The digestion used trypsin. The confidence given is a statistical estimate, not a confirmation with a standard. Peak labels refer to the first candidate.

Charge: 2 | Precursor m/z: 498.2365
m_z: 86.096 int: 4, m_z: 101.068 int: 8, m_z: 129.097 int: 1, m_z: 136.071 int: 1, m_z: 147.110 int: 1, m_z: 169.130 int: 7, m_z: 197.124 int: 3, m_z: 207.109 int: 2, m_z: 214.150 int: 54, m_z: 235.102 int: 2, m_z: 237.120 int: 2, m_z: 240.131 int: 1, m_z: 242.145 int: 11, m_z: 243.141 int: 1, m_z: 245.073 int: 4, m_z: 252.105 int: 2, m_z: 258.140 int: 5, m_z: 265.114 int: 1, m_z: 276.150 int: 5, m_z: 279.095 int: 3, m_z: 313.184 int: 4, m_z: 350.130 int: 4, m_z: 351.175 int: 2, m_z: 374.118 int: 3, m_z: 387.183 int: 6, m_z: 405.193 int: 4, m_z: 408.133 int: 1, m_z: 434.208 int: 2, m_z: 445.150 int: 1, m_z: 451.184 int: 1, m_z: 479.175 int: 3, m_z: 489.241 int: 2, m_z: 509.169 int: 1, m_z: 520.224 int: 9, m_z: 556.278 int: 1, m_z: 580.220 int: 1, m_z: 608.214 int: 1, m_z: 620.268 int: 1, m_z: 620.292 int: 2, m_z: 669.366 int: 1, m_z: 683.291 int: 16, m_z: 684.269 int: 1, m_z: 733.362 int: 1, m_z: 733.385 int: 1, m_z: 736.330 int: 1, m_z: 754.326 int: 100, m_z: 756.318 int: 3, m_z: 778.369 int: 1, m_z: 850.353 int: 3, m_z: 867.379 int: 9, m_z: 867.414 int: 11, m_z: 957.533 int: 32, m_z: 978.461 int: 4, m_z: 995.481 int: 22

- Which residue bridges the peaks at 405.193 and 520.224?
  Taking the difference yields 115.031, in agreement with aspartate (D), residue mass 115.027.

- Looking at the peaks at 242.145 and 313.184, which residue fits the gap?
  Delta = 71.039; match: alanine (A) (residue mass 71.037).

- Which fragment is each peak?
  754.326 is y6, 214.150 is a2, 683.291 is y5, 242.145 is b2, 867.414 is y7, 520.224 is y4, 387.183 is y3-18, 276.150 is y2, 258.140 is y2-18, 350.130 is int(AYD), 86.096 is L/I immonium, 405.193 is y3, 313.184 is b3, 245.073 is int(DE), 374.118 is int(DEE), 479.175 is int(AYDE), 279.095 is int(YD), 434.208 is y7^2, 489.241 is prec-18^2, 252.105 is y4-17^2, 147.110 is y1

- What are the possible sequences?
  {"(cam)-AIAYDEEK": "85%"}

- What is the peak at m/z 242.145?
  m/z 242.145, ion b2, the first 2 residues (AI), charge 1+.